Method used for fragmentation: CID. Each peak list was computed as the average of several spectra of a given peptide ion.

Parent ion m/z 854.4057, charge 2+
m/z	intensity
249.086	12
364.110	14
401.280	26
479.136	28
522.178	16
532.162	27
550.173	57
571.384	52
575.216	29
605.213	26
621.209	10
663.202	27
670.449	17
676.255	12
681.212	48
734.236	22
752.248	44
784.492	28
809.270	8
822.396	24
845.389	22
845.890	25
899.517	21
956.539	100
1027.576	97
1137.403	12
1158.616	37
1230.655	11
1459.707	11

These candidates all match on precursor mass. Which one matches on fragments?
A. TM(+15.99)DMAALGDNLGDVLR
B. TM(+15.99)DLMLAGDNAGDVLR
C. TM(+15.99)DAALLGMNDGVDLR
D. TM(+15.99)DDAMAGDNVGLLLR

Answer: D
The matched b and y ions number 3 for A, 3 for B, 3 for C and 17 for D.

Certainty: high, 99%
Fragment ions: y9 (956.539); y10 (1027.576); b5 (550.173); y5 (571.384); b6 (681.212); b7 (752.248); y11 (1158.616); y7 (784.492); b4 (479.136); b5-18 (532.162); b6-18 (663.202); y3 (401.280); precursor-18(2+) 13C (845.890); precursor-64(2+) (822.396); b7-18 (734.236); precursor-18(2+) (845.389); y8 (899.517); y6 (670.449); a5 (522.178); b3 (364.110); b11 (1137.403); b2 (249.086); y14 (1459.707); b8 (809.270)